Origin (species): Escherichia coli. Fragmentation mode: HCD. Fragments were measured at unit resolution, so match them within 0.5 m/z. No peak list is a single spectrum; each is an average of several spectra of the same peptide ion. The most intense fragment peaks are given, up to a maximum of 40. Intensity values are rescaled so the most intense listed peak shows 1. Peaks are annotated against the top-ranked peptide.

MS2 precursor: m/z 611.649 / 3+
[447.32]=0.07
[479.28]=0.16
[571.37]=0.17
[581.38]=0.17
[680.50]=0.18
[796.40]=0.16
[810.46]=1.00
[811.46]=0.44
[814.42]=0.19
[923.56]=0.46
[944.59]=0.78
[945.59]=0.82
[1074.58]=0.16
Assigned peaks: {"810.46": "y7+", "923.56": "y8+", "796.40": "b8-NH3+", "811.46": "y7+ M+1"}
Candidates, best first:
1) ALSQVANEPITVFC(+57.02)AGR: 0.60
2) something else: 0.40